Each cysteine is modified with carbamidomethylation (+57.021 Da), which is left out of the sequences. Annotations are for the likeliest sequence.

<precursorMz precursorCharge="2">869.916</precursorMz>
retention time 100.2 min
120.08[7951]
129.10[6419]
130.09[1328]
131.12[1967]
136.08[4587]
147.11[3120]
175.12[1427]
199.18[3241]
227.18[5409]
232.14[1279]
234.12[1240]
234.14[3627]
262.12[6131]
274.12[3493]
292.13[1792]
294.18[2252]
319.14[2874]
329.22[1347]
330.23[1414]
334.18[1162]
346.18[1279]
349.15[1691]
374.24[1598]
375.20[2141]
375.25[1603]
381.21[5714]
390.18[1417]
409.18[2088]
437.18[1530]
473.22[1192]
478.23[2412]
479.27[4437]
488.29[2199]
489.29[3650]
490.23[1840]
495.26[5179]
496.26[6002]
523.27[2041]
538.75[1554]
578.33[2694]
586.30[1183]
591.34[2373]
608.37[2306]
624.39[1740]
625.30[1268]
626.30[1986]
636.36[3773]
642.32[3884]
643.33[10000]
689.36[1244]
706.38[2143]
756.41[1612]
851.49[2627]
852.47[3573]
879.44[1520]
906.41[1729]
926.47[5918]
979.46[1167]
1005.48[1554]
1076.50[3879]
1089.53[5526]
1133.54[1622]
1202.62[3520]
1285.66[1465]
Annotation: 147.11 y1 +K | 294.18 y2 +F | 479.27 y4 +GQ | 578.33 y5 +V | 706.38 y6 +Q | 926.47 y8 +GY | 1089.53 y9 +Y | 1202.62 y10 +L | 319.14 b3 +FGN | 390.18 b4 +A | 129.10 y1-H2O | 130.09 y1-NH3 | 689.36 y6-NH3 | 1285.66 y11-CH4SO | 473.22 b5-CH4SO | 586.30 b6-CH4SO | 334.18 internal-LYG | 349.15 internal-GYQ | 120.08 immonium F | 136.08 immonium Y
Interpretation: FGNAM[Oxidation]LYGYQVGQFK (99%)
Theoretical neutral mass: 1737.8185 Da; Share of listed intensity explained: 34%; Cleavages seen: 10 of 14; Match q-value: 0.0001; Protein match: Serine beta-lactamase-like protein LACTB, mitochondrial (Lactb, Q9EP89); Species: Mus musculus; Residues whose order the peaks leave open: F1-N3, G8-Y9, G12-Q13

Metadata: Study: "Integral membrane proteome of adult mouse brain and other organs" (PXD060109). Taxon: Mus musculus. Cleaved with trypsin.